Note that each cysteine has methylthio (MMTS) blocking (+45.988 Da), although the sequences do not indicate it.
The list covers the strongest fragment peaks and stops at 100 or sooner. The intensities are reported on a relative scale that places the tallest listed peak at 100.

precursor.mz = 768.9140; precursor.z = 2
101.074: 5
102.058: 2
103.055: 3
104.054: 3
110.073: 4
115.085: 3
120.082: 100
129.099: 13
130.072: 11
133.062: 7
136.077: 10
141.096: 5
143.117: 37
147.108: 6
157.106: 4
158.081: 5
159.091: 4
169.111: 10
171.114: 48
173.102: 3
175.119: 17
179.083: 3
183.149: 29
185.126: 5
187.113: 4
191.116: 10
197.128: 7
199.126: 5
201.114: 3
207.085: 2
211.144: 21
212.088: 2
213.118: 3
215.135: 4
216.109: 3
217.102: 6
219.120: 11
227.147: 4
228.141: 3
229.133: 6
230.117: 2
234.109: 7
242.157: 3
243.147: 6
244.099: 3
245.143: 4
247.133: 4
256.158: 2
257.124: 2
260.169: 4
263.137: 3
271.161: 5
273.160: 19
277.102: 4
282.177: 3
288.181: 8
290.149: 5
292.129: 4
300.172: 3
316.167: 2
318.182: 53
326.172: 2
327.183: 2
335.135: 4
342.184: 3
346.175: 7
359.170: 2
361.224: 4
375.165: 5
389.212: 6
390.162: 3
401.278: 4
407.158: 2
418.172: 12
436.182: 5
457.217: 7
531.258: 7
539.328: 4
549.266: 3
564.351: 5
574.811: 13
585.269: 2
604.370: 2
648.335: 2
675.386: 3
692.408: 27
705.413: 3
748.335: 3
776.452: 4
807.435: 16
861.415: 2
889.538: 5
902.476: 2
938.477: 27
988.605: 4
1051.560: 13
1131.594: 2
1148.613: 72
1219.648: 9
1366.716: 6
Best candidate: AVFAPLMDQYILR (firm, 99%)
Chemical formula: C72H113N17O18S | Theoretical neutral mass: 1535.8170 Da | Share of listed intensity explained: 60% | Precursor neutral mass: 1535.813 Da | Order taken from the database: A1-V2, Y10-L12
Fragment matches: {"120.082": "imm F", "1148.613": "y9", "318.182": "b3", "171.114": "b2", "143.117": "a2", "183.149": "int PL-CO", "692.408": "y5", "938.477": "y7", "211.144": "int PL", "175.119": "y1", "807.435": "y6", "1051.560": "y8", "574.811": "y9^2+", "136.077": "imm Y", "1219.648": "y10", "1366.716": "y11", "564.351": "y4", "292.129": "int QY", "300.172": "b3-H2O", "748.335": "int PLMDQY", "675.386": "y5-NH3", "342.184": "int PLM", "104.054": "imm M", "1131.594": "y9-NH3", "585.269": "int PLMDQ", "407.158": "int DQY", "316.167": "int FAP"}

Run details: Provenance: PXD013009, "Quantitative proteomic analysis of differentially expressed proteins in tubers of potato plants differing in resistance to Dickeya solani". The sample was taken from Solanum tuberosum. The study compares tuber proteomes of potato cultivars and diploid Solanum hybrid clones that are highly resistant or susceptible to the soft-rot bacterium Dickeya solani. Tubers were wounded and inoculated with bacteria, mock-inoculated with water, or left intact, and sampled 8 hours later for label-free proteomics. Sample conditions: material: tuber tissue. The peptides come from proteins digested with trypsin. Which instrument? Q Exactive.